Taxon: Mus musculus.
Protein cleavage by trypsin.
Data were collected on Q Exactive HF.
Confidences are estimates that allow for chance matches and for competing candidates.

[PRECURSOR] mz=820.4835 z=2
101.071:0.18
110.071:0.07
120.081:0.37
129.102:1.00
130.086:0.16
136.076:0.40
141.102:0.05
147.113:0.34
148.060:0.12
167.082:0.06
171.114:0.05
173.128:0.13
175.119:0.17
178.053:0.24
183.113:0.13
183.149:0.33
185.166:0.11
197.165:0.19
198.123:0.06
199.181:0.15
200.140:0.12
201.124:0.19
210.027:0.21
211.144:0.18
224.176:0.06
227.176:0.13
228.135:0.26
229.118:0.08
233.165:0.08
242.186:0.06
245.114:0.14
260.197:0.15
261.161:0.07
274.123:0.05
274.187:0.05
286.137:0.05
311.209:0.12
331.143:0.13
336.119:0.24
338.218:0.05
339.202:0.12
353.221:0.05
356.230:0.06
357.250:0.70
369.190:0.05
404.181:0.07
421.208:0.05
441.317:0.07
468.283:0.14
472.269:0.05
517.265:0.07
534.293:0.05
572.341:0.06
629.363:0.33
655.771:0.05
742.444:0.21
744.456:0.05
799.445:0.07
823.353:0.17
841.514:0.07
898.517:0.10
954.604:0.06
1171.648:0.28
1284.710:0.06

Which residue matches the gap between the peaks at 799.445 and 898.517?
Measured gap 99.072 versus residue mass 99.068: a match to valine (V).

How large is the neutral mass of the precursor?
Take the m/z, subtract 1.00728, multiply what remains by 2, and you get 1638.952 Da.

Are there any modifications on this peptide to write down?
Yes, it has carbamidomethylation on C6.

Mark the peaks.
- 129.102: y1-H2O
- 357.250: y3
- 147.113: y1
- 629.363: y6
- 1171.648: y11
- 742.444: y7
- 101.071: Q immonium
- 130.086: y1-NH3
- 260.197: y2
- 468.283: y4-NH3
- 331.143: int LGC[Carbamidomethyl]
- 339.202: b3-NH3
- 898.517: b8
- 799.445: b7
- 841.514: y8
- 224.176: b2-H2O
- 242.186: b2
- 572.341: y5
- 954.604: y9
- 356.230: b3
- 338.218: b3-H2O

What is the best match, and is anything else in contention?
KINLGC[Carbamidomethyl]LVIGSQPLK (0.99)

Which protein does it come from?
Ig delta chain C region membrane-bound form (P01882), residues 21 to 35 (other genes whose proteins hold it: 3).

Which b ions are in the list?
b2, b3, b7 and b8.

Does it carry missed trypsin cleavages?
It contains 1, located after K1.